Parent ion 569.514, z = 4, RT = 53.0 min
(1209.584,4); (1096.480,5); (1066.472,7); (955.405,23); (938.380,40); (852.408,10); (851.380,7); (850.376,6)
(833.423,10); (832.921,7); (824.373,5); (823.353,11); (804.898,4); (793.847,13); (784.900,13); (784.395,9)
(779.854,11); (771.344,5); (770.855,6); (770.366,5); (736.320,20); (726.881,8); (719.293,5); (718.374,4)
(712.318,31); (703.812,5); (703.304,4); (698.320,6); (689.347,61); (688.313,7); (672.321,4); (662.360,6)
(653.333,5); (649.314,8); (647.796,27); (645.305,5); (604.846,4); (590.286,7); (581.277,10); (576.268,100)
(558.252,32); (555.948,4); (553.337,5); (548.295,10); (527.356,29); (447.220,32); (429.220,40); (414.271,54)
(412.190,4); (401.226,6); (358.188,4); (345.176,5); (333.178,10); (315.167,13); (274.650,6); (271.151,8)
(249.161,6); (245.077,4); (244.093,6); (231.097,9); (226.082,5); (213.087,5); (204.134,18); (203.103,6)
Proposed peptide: NRSAFC(+57.02)SDKLDEYLENEGK 99%
Elemental formula: C95H147N27O36S
Monoisotopic mass: 2274.0223 Da
Protein match: MAX gene-associated protein (MGA, Q8IWI9)
Residues: 818-836
Protein's organism: Homo sapiens
Precursor neutral mass: 2274.027 Da
Residues the ladder does not order: N1-R2, F5-C6, G18-K19
Fragment matches: y2 = 204.134, internal EN-18 = 226.082, internal EN = 244.093, internal DE = 245.077, b2 = 271.151, y3-18 = 315.167, y3 = 333.178, y6^2+ = 345.176, b3 = 358.188, a4 = 401.226, b4-17 = 412.190, b4 = 429.220, y4 = 447.220, y5-18 = 558.252, y5 = 576.268, b10-18^2+ = 581.277, b10^2+ = 590.286, b11^2+ = 647.796, y6-17 = 672.321, y6 = 689.347, b12-18^2+ = 703.304, b12-17^2+ = 703.812, b12^2+ = 712.318, b6-17 = 719.293, b6 = 736.320, y13^2+ = 770.366, b13^2+ = 793.847, b7 = 823.353, y7 = 852.408, b8 = 938.380, b9 = 1066.472, y9 = 1096.480

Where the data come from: Sample origin: Homo sapiens. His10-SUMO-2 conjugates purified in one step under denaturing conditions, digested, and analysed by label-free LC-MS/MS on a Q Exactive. Experimental condition: strain: U2OS; treatment: untreated; time: 0 h; extract: His10-SUMO-2 conjugate purification (denaturing). The protein sample was treated with trypsin for digestion. Fragmentation: HCD.